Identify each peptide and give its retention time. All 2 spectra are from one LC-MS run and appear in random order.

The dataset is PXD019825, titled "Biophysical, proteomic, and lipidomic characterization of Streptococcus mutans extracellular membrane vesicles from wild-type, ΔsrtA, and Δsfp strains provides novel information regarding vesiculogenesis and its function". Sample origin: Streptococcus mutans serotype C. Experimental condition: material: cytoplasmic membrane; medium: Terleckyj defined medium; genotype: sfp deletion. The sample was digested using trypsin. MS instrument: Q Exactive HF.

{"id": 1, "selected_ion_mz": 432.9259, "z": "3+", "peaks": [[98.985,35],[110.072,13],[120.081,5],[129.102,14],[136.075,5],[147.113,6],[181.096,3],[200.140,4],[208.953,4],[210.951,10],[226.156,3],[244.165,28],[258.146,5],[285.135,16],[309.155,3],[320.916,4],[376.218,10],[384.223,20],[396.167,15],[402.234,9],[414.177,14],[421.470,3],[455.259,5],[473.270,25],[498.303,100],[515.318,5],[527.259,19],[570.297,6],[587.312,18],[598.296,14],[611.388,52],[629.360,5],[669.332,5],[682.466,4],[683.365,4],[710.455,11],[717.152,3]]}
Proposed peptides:
#1 RLIDIVNPTQK - 99%
Peak labels: {"147.113": "y1", "376.218": "y3", "473.270": "y4", "587.312": "y5", "498.303": "b4", "611.388": "b5", "710.455": "b6", "129.102": "y1-H2O", "258.146": "y2-NH3", "455.259": "y4-H2O"}
Likely also present: HFELAANIGTPK [z=3] - y2 244.165, b2 285.135, y4 402.234, b3 414.177, y5 515.318, b4 527.259, b5 598.296, y6 629.360, b6 669.332
tR = 46.3 min

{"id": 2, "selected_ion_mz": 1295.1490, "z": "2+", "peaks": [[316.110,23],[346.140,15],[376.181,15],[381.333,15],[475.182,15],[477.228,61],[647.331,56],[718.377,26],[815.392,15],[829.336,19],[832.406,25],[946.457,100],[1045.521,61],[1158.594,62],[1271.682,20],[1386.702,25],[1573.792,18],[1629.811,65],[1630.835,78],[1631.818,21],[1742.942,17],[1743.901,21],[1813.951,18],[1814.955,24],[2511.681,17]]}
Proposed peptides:
#1 MVDEATEALGSVDILVNNAGITNDK - 90%
Peak labels: {"376.181": "y3", "477.228": "y4", "647.331": "y6", "718.377": "y7", "832.406": "y8", "946.457": "y9", "1045.521": "y10", "1158.594": "y11", "1271.682": "y12", "1386.702": "y13", "1629.811": "y16", "1742.942": "y17", "1813.951": "y18", "346.140": "b3", "475.182": "b4", "815.392": "y8-NH3", "829.336": "b8-H2O", "316.110": "internal DEA", "1814.955": "y18 iso1"}
tR = 116.6 min